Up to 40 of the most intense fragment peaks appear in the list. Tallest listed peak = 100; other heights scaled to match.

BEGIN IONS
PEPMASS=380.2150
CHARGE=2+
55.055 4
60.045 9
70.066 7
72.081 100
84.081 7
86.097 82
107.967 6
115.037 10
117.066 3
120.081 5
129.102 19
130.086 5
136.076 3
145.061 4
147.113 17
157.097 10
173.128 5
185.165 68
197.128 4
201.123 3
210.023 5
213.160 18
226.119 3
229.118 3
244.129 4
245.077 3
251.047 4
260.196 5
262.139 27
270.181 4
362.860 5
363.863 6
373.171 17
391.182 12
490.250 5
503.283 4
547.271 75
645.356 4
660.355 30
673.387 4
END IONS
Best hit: VLGVEDK 0.99
Modified residues: none; Monoisotopic mass: 758.4174 Da; Error: -2.6 ppm; Intensity explained: 84%; Organism: Nitrososphaera viennensis
Interpreted peaks: y1 at 147.113; y2 at 262.139; y3 at 391.182; y4 at 490.250; y5 at 547.271; y6 at 660.355; b2 at 213.160; b3 at 270.181; y1-H2O at 129.102; y1-NH3 at 130.086; y2-H2O at 244.129; y3-H2O at 373.171; a2 at 185.165; int GV at 157.097; int VE-CO at 201.123; int VE at 229.118; int ED at 245.077; immonium V at 72.081; immonium K-NH3 at 84.081; immonium L/I at 86.097

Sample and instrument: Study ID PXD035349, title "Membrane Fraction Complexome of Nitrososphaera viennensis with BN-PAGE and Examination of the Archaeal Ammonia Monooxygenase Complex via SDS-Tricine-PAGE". Source species: Nitrososphaera viennensis EN76. Enzymatic digestion was performed using trypsin. What were the spectra measured on? Q Exactive HF. The software merged each recognised isotope cluster into one peak at charge 1.